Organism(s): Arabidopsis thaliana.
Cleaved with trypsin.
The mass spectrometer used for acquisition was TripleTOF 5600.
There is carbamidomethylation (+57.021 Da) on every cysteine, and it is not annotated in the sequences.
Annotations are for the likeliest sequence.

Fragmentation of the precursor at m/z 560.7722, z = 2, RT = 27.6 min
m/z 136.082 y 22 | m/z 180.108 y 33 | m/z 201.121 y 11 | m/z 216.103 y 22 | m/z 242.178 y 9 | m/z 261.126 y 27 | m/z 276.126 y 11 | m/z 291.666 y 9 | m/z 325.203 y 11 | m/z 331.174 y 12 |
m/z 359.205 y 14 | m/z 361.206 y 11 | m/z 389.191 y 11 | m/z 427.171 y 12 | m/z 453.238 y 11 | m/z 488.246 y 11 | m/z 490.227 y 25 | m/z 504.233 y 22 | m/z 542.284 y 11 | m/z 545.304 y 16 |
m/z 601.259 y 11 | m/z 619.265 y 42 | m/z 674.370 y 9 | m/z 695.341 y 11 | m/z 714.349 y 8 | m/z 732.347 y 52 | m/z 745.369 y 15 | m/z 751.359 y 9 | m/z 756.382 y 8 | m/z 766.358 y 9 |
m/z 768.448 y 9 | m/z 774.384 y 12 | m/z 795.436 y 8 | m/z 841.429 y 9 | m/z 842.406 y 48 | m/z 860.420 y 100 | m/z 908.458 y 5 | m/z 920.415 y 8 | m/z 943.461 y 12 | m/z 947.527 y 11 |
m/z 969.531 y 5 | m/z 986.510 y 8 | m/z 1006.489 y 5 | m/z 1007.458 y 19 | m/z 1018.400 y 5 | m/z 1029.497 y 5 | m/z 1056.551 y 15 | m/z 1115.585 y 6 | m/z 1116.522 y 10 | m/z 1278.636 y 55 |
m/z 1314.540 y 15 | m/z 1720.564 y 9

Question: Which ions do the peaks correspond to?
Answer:
860.420 y7
732.347 y6
842.406 y7-H2O
619.265 y5
261.126 b2
490.227 y4
504.233 y8 2+
1007.458 y8
389.191 b3
601.259 y5-H2O
714.349 y6-H2O

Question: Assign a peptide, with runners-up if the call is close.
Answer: IM[Oxidation]QIEEEGR (almost certain)